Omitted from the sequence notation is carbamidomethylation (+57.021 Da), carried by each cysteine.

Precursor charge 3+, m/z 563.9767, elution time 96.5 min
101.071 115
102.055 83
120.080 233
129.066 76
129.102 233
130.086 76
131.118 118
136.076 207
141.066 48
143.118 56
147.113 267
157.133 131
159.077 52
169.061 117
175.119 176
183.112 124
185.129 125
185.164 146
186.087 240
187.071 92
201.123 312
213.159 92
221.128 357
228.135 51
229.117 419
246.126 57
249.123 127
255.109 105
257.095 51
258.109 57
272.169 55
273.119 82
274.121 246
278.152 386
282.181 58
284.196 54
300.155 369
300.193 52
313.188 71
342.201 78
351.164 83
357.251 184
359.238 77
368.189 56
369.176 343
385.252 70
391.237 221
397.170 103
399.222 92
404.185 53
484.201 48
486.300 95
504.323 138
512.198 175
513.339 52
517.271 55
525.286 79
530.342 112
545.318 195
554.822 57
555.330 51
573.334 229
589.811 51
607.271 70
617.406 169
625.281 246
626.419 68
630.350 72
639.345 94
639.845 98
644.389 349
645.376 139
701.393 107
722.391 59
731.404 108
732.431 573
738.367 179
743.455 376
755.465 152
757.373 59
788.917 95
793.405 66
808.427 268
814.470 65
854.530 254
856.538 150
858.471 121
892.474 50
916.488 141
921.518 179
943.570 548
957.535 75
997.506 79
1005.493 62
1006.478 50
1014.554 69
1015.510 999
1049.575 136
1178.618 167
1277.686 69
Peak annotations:
175.12: y1 +R
530.34: y4 +INK
645.38: y5 +D
808.43: y6 +Y
921.52: y7 +L
1049.58: y8 +Q
525.29: y8^2+
1178.62: y9 +E
589.81: y9^2+
1277.69: y10 +V
639.35: y10^2+
731.40: y12^2+ +AL
788.92: y13^2+ +D
229.12: b2 +ID
300.16: b3 +A
722.39: y12-H2O^2+
201.12: a2
284.20: int ALV
342.20: int LVE
399.22: int DALV
101.07: immonium Q
102.06: immonium E
136.08: immonium Y
639.85: y10^2+ M+1
Peptide: IDALVEQLYDINKR
Confidence: 99%
Next best: none close
Formula: C75H124N20O24 | Calculated monoisotopic mass: 1688.9097 Da | Share of listed intensity explained: 24% | Backbone bonds with an ion: 11 of 13 | Order taken from the database: I11-K13
Further peaks fit a co-eluting peptide: GQSLVVWAIR, charge 2, m/z 564.83; its peaks: b2 186.09, b3 273.12, y3 359.24, y4 545.32, y5 644.39, y6 743.46, y7 856.54, y8 943.57

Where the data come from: Digest: trypsin. The measurements used Orbitrap Exploris 480 as the mass spectrometer and HCD for fragmentation.